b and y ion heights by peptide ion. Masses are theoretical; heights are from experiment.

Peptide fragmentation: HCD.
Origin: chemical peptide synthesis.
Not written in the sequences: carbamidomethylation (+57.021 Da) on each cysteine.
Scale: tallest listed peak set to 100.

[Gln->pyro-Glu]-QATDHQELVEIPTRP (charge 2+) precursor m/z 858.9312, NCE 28
272.1717	2	y2+
373.2194	4	y3+
470.2722	100	y4+
536.2100	27	b5+
583.3562	32	y5+
659.8593	24	y11++
664.2686	29	b6+
712.3988	34	y6+
717.3728	3	y12++
767.8966	3	y13++
793.3111	31	b7+
801.3995	21	b14++
811.4672	28	y7+
906.3952	26	b8+
924.5513	24	y8+
1005.4636	21	b9+
1053.5939	31	y9+
1134.5062	32	b10+
1181.6525	27	y10+
1247.5902	29	b11+
1318.7114	2	y11+

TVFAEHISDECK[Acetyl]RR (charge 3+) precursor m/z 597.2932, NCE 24
201.1234	14	b2+
348.1918	2	b3+
395.7031	5	y5++
496.7325	2	y7++
553.2746	3	y8++
621.8040	7	y9++
686.3253	9	y10++
721.8439	19	y11++
795.3781	100	y12++
844.9123	1	y13++
1000.4734	2	b9+

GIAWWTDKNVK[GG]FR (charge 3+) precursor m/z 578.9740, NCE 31
171.1128	37	b2+
175.1190	6	y1+
242.1499	13	b3+
322.1874	11	y2+
332.2005	1	y4++
428.2292	4	b4+
453.2694	7	y6++
510.7829	9	y7++
561.3067	36	y8++
564.3253	20	y3+
654.3464	100	y9++
663.3937	8	y4+
747.3860	46	y10++
777.4366	16	y5+
782.9046	99	y11++
905.5316	7	y6+
1020.5585	8	y7+
1072.5210	2	b9+
1121.6062	12	y8+
1307.6855	3	y9+

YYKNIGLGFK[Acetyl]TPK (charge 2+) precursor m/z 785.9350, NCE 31
147.1128	8	y1+
244.1656	52	y2+
327.1339	13	b2+
345.2133	21	y3+
455.2289	6	b3+
515.3188	9	y4+
569.2719	37	b4+
622.8717	48	y11++
662.3872	8	y5+
682.3559	19	b5+
704.4034	9	y12++
719.4086	38	y6+
739.3774	4	b6+
832.4927	14	y7+
852.4614	5	b7+
889.5142	100	y8+
909.4828	1	b8+
1002.5983	41	y9+
1056.5513	4	b9+
1116.6411	61	y10+
1244.7361	18	y11+
1327.7045	4	b11+

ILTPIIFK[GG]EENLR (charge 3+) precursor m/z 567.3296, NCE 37
175.1190	20	y1+
227.1754	51	b2+
288.2030	7	y2+
328.2231	7	b3+
402.2459	19	y3+
425.2758	10	b4+
451.7382	4	y6++
525.2723	15	y7++
531.2885	34	y4+
538.3599	1	b5+
581.8144	7	y8++
638.3564	1	y9++
660.3311	65	y5+
686.8828	13	y10++
737.4066	3	y11++
902.4690	46	y6+
1049.5375	100	y7+
1162.6215	79	y8+
1275.7056	19	y9+
1372.7583	7	y10+

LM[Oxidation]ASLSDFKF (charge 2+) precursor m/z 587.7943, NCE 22
166.0863	10	y1+
261.1267	42	b2+
294.1812	10	y2+
332.1638	17	b3+
419.1959	7	b4+
441.2496	21	y3+
505.2548	9	b9++
531.2523	21	y9++
532.2800	7	b5+
619.3120	2	b6+
643.3086	18	y5+
734.3389	15	b7+
756.3926	10	y6+
843.4247	26	y7+
881.4073	13	b8+
914.4618	100	y8+
1009.5023	7	b9+
1061.4972	9	y9+

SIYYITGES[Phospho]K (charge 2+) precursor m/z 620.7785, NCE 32
147.1128	57	y1+
201.1234	100	b2+
314.1112	8	y2+
364.1867	50	b3+
500.1752	19	y4+
601.2229	53	y5+
714.3069	59	y6+
877.3703	53	y7+
1040.4336	53	y8+

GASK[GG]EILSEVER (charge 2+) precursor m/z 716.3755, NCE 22
175.1190	19	y1+
304.1616	10	y2+
403.2299	19	y3+
458.2358	24	b4+
532.2725	19	y4+
587.2784	28	b5+
608.8303	35	y9++
619.3046	80	y5+
652.3463	100	y10++
687.8648	24	y11++
700.3624	49	b6+
732.3887	70	y6+
813.4465	55	b7+
845.4727	47	y7+
900.4785	11	b8+
974.5153	79	y8+
1029.5211	12	b9+
1128.5895	13	b10+
1257.6321	13	b11+

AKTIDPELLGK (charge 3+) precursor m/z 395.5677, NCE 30
147.1128	45	y1+
159.1128	5	y3++
200.1394	46	b2+
204.1343	100	y2+
215.6548	2	y4++
265.1526	13	b5++
301.1870	7	b3+
313.6790	7	b6++
317.2183	69	y3+
328.7025	30	y6++
378.2003	4	b7++
414.2711	6	b4+
430.3024	54	y4+
493.2819	4	y9++
529.2980	33	b5+
559.3450	14	y5+
626.3508	7	b6+
656.3978	74	y6+
755.3934	23	b7+
771.4247	15	y7+
868.4775	4	b8+

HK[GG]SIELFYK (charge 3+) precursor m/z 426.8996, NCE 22
147.1128	14	y1+
190.6057	2	b2++
229.1259	5	y3++
234.1217	3	b3++
285.6679	12	y4++
290.6637	17	b4++
310.1761	32	y2+
350.1892	2	y5++
355.1850	34	b5++
380.2041	5	b2+
411.7271	15	b6++
457.2445	66	y3+
467.2361	6	b3+
485.2613	4	b7++
570.3286	100	y4+
580.3202	16	b4+
699.3712	70	y5+
709.3628	33	b5+
812.4553	3	y6+
822.4468	7	b6+
899.4873	10	y7+
969.5153	3	b7+

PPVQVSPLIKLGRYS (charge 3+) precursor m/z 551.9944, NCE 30
106.0499	10	y1+
195.1128	2	b2+
269.1132	2	y2+
294.1812	5	b3+
362.2110	30	y6++
418.7531	11	y7++
422.2398	9	b4+
482.2358	51	y4+
521.3082	11	b5+
523.8215	16	y9++
567.3375	9	y10++
586.8737	12	b11++
595.3198	100	y5+
608.3402	30	b6+
616.8717	9	y11++
680.9010	25	y12++
705.3930	5	b7+
723.4148	72	y6+
730.4352	21	y13++
778.9616	29	y14++
818.4771	60	b8+
836.4988	23	y7+
931.5612	38	b9+
949.5829	4	y8+
1046.6357	10	y9+
1133.6677	3	y10+